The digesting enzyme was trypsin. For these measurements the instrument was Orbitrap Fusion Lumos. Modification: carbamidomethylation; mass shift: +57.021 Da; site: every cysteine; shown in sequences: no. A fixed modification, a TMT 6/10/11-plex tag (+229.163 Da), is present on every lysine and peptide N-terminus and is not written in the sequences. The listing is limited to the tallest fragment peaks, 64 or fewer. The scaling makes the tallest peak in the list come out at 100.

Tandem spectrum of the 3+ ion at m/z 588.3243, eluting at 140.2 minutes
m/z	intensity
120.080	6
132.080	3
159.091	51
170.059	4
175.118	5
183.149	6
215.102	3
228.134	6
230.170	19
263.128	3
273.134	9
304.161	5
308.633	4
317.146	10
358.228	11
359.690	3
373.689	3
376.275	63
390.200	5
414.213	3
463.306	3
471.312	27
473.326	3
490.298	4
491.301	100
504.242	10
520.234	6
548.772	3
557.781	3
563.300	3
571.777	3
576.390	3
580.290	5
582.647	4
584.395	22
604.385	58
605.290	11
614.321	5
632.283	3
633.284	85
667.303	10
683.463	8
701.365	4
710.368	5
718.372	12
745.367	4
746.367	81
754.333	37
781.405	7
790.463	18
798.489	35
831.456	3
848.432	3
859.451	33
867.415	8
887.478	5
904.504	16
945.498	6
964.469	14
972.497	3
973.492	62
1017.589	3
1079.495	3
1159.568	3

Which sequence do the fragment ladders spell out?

Precursor record: m/z 588.3243 | charge 3+ | neutral mass 1761.951 Da.

y series from the C-terminal end, starting value H2O + H+ (19.018):
y1 376.275: +357.257 = K(+229.16)
y2 491.301: +115.026 = D
y3 604.385: +113.084 = L/I
y4 790.463: +186.078 = W
y5 904.504: +114.041 = N
y6 1017.589: +113.085 = L/I
End of the y ladder to MH+: 745.37 = an unassigned stretch

For the b series, read from the N-terminus and start from a proton (1.007):
b1 390.200: +389.193 = C(+57.02) with the terminal +229.16
b2 504.242: +114.042 = N
b3 633.284: +129.042 = E
b4 746.367: +113.083 = L/I
b5 859.451: +113.084 = L/I
b6 973.492: +114.041 = N
b7 1159.568: +186.076 = W
Between the last b ion and the whole peptide (MH+ - H2O): 585.38 = an unassigned stretch

The spectrum matches CNEIINWLDK, whose calculated mass is 1761.949 Da. Caveat: nothing in these steps tells L from I.

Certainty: 99%
Identified fragments: {"159.091": "immonium W", "228.134": "int. IN", "230.170": "cleaved tag", "376.275": "y1+", "390.200": "b1+", "414.213": "int. INW", "491.301": "y2+", "504.242": "b2+", "582.647": "prec-NH3+++", "604.385": "y3+", "605.290": "a3+", "633.284": "b3+", "718.372": "a4+", "746.367": "b4+", "790.463": "y4+", "831.456": "a5+", "859.451": "b5+", "887.478": "y5-NH3+", "904.504": "y5+", "945.498": "a6+", "973.492": "b6+", "1017.589": "y6+", "1159.568": "b7+"}